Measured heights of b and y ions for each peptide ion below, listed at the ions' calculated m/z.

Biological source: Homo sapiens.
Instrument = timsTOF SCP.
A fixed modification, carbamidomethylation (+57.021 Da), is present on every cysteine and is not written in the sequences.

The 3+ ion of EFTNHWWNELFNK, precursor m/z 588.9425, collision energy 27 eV
261.156 41 y2
382.701 44 y6++
408.224 100 y3
492.209 53 b4
521.308 32 y4
558.238 47 b8++
622.760 52 b9++
637.309 60 y9++
650.351 40 y5
694.331 46 y10++
744.855 32 y11++
764.394 29 y6
815.347 42 b6
818.389 55 y12++
950.473 46 y7
1136.552 25 y8

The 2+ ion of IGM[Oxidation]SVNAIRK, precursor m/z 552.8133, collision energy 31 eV
416.298 100 y3
487.335 93 y4
601.378 76 y5
700.446 93 y6
787.478 71 y7
934.514 51 y8

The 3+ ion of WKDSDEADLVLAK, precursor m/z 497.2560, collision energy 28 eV
218.150 37 y2
315.182 30 b2
316.637 27 b5++
329.710 52 y6++
331.234 89 y3
381.159 39 b6++
416.677 28 b7++
430.208 30 b3
430.302 54 y4
474.191 44 b8++
517.241 17 b4
543.386 68 y5
632.267 49 b5
652.341 31 y12++
658.413 100 y6
729.451 37 y7
761.310 13 b6
832.347 23 b7
858.493 23 y8
947.374 37 b8
973.520 20 y9
1060.458 25 b9
1060.552 19 y10

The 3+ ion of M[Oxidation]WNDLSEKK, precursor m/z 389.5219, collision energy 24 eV
302.687 100 y5++
334.122 93 b2
404.250 55 y3
417.222 97 y7++
491.282 68 y4
563.192 82 b4
719.393 37 y6

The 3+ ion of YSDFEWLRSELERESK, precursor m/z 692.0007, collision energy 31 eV
251.103 58 b2
366.130 49 b3
489.249 75 y8++
519.289 51 y4
549.256 95 b8++
567.299 100 y9++
623.841 80 y10++
642.241 58 b5
648.331 50 y5
657.293 93 b10++
716.881 38 y11++
761.415 20 y6
781.402 65 y12++
828.320 39 b6
854.936 38 y13++
912.450 75 y14++
920.929 56 b14++
955.966 92 y15++
964.445 36 b15++

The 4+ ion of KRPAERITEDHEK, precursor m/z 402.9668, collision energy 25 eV
264.624 56 y4++
379.669 78 y6++
598.823 100 b10++
614.302 61 y10++
657.284 37 y5
667.352 55 b11++
758.332 47 y6

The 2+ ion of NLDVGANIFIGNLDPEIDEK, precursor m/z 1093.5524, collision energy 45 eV
343.161 100 b3
391.182 64 y3
442.230 58 b4
499.251 86 b5
504.266 36 y4
570.288 46 b6
684.331 93 b7
730.362 76 y6
797.415 49 b8
845.389 59 y7
944.484 50 b9
1057.568 39 b10
1072.516 68 y9
1129.537 54 y10
1389.690 64 y12

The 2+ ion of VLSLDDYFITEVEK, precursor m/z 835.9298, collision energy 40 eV
300.192 31 b3
375.224 47 y3
413.276 52 b4
504.266 23 y4
528.303 53 b5
605.314 100 y5
643.330 30 b6
718.398 48 y6
806.393 58 b7
865.467 28 y7
953.461 14 b8
1143.557 52 y9
1258.584 35 y10
1458.700 16 y12

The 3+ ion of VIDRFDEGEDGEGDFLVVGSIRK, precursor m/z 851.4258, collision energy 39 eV
379.748 71 y7++
416.298 32 y3
436.290 100 y8++
509.824 89 y9++
560.352 48 y5
595.848 100 y11++
659.420 62 y6
746.383 83 b6
758.488 56 y7
767.818 49 b14++
841.352 67 b15++
871.572 39 y8
932.447 42 b8
1233.538 53 b11

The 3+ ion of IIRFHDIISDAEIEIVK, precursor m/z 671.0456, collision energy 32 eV
448.261 100 b7++
504.803 77 b8++
601.392 57 y5
605.833 22 b10++
667.404 71 b5
782.431 73 b6
826.936 78 b14++
895.515 8 b7
916.499 59 y8

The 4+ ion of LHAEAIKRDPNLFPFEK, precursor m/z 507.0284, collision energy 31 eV
251.150 40 b2
260.642 100 y4++
276.155 39 y2
322.187 79 b3
423.224 41 y3
451.230 38 b4
517.791 66 b9++
520.277 55 y4
522.267 48 b5
623.339 49 b11++
635.351 13 b6
667.345 46 y5
763.446 20 b7
787.938 45 y13++
852.459 65 y14++
1034.574 41 b9

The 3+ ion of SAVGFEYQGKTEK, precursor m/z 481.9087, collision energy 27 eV
276.155 20 y2
377.203 30 y3
491.746 70 y8++
505.298 24 y4
534.261 33 b10++
562.320 33 y5
565.280 72 y9++
584.785 45 b11++
593.791 100 y10++
643.325 46 y11++
690.378 45 y6
853.441 32 y7
982.484 7 y8
1129.552 9 y9
1186.574 22 y10